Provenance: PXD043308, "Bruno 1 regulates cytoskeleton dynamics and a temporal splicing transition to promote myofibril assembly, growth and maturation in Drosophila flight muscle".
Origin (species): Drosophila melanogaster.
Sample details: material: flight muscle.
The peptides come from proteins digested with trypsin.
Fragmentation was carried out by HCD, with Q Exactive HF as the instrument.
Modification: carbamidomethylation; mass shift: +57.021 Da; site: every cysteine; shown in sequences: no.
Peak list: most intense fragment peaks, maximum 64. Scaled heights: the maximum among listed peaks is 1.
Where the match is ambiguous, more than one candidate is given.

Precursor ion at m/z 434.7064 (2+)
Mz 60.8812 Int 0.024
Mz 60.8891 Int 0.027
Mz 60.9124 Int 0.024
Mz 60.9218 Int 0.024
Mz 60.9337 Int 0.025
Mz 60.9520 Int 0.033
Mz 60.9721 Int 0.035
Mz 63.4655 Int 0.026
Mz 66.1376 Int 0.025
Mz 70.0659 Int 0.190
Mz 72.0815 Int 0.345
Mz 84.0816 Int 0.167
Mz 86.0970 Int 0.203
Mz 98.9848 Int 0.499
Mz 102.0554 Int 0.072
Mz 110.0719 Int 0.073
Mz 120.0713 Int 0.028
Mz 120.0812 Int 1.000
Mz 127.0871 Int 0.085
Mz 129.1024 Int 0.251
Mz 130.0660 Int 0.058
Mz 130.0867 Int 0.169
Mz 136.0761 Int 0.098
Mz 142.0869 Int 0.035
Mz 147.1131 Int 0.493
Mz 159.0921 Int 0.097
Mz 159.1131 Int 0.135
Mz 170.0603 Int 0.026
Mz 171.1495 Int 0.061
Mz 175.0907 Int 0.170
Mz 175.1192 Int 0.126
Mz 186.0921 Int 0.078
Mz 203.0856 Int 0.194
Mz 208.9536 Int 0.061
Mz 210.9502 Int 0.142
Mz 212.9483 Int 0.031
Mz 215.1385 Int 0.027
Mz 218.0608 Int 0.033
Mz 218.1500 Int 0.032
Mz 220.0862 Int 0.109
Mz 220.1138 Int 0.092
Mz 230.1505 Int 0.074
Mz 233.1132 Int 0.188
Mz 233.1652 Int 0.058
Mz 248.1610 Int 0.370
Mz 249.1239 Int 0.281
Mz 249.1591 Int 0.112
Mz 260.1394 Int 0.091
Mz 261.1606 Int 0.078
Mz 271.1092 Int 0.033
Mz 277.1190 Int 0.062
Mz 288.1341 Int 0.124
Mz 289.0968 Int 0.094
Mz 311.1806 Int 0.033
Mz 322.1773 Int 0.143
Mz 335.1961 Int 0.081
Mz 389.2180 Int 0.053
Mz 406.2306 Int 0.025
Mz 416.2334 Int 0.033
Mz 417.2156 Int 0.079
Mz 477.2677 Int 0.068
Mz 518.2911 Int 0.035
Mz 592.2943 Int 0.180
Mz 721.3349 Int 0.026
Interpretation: FEDAASTK - 99%
Mods: none | Chemical formula: C37H57N9O15 | Calculated monoisotopic mass: 867.3974 Da | Error: +1.0 ppm | Intensity explained: 44% | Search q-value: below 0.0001 | Organism: Drosophila melanogaster | Order not shown by the fragments: none
Matched peaks:
Mz 60.8812 Int 0.024 = unassigned
Mz 60.8891 Int 0.027 = unassigned
Mz 60.9124 Int 0.024 = unassigned
Mz 60.9218 Int 0.024 = unassigned
Mz 60.9337 Int 0.025 = unassigned
Mz 60.9520 Int 0.033 = unassigned
Mz 60.9721 Int 0.035 = unassigned
Mz 63.4655 Int 0.026 = unassigned
Mz 66.1376 Int 0.025 = unassigned
Mz 70.0659 Int 0.190 = unassigned
Mz 72.0815 Int 0.345 = unassigned
Mz 84.0816 Int 0.167 = imm K-NH3
Mz 86.0970 Int 0.203 = unassigned
Mz 98.9848 Int 0.499 = unassigned
Mz 102.0554 Int 0.072 = imm E
Mz 110.0719 Int 0.073 = unassigned
Mz 120.0713 Int 0.028 = unassigned
Mz 120.0812 Int 1.000 = imm F
Mz 127.0871 Int 0.085 = unassigned
Mz 129.1024 Int 0.251 = y1-H2O
Mz 130.0660 Int 0.058 = unassigned
Mz 130.0867 Int 0.169 = y1-NH3
Mz 136.0761 Int 0.098 = unassigned
Mz 142.0869 Int 0.035 = unassigned
Mz 147.1131 Int 0.493 = y1
Mz 159.0921 Int 0.097 = unassigned
Mz 159.1131 Int 0.135 = unassigned
Mz 170.0603 Int 0.026 = unassigned
Mz 171.1495 Int 0.061 = unassigned
Mz 175.0907 Int 0.170 = unassigned
Mz 175.1192 Int 0.126 = unassigned
Mz 186.0921 Int 0.078 = unassigned
Mz 203.0856 Int 0.194 = unassigned
Mz 208.9536 Int 0.061 = unassigned
Mz 210.9502 Int 0.142 = unassigned
Mz 212.9483 Int 0.031 = unassigned
Mz 215.1385 Int 0.027 = unassigned
Mz 218.0608 Int 0.033 = unassigned
Mz 218.1500 Int 0.032 = unassigned
Mz 220.0862 Int 0.109 = unassigned
Mz 220.1138 Int 0.092 = unassigned
Mz 230.1505 Int 0.074 = y2-H2O
Mz 233.1132 Int 0.188 = unassigned
Mz 233.1652 Int 0.058 = unassigned
Mz 248.1610 Int 0.370 = y2
Mz 249.1239 Int 0.281 = a2
Mz 249.1591 Int 0.112 = unassigned
Mz 260.1394 Int 0.091 = unassigned
Mz 261.1606 Int 0.078 = unassigned
Mz 271.1092 Int 0.033 = unassigned
Mz 277.1190 Int 0.062 = b2
Mz 288.1341 Int 0.124 = y6-NH3++
Mz 289.0968 Int 0.094 = unassigned
Mz 311.1806 Int 0.033 = unassigned
Mz 322.1773 Int 0.143 = unassigned
Mz 335.1961 Int 0.081 = y3
Mz 389.2180 Int 0.053 = unassigned
Mz 406.2306 Int 0.025 = y4
Mz 416.2334 Int 0.033 = unassigned
Mz 417.2156 Int 0.079 = unassigned
Mz 477.2677 Int 0.068 = y5
Mz 518.2911 Int 0.035 = unassigned
Mz 592.2943 Int 0.180 = y6
Mz 721.3349 Int 0.026 = y7